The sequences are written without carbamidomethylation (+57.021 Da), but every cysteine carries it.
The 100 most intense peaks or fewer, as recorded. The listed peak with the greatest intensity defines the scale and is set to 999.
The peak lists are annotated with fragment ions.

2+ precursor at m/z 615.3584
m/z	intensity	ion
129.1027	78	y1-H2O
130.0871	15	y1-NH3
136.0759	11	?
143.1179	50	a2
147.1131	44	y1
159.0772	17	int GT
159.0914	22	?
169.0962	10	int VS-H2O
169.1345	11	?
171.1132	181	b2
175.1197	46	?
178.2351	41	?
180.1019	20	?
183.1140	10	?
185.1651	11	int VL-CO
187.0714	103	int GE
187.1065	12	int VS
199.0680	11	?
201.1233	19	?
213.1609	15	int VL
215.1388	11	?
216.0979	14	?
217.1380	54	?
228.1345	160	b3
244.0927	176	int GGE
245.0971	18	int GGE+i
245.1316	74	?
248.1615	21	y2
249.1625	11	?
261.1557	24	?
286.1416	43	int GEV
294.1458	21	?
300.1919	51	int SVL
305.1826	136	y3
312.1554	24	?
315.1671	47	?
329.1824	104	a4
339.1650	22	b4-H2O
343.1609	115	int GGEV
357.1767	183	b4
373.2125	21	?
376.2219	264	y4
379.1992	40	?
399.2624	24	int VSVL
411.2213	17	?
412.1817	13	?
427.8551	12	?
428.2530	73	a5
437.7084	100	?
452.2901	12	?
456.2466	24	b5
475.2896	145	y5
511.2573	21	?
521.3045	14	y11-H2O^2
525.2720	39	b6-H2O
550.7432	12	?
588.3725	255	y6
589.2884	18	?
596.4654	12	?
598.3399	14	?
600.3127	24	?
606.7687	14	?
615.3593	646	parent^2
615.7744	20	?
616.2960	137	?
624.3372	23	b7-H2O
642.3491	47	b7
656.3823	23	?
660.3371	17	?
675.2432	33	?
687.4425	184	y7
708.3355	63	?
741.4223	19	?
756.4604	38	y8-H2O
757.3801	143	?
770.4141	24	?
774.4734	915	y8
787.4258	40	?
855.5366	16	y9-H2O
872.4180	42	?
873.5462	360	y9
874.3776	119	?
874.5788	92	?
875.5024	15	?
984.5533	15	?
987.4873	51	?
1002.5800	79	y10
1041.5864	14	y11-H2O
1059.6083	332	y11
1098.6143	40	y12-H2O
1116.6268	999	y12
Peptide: IGGEVSVLVAGTK, 99%
Modifications: none; Chemical formula: C54H96N14O18; Mass error: -0.4 ppm; From protein: Electron transfer flavoprotein subunit alpha (LOC113501681, A0A7E5WDD3); Position in protein: 46-58; Species: Trichoplusia ni; Residues the ladder does not order: none

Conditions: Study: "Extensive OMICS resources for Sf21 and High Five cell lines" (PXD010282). Species in the dataset: Spodoptera frugiperda and Trichoplusia ni. Experimental condition: strain: High Five; material: cells; extract: tryptic peptides, high pH reversed-phase prefractionated; method: MaxQuant Andromeda peak list, HCD FTMS. Protein cleavage by trypsin. Charge deconvolution was applied to those fragments whose charge was readable.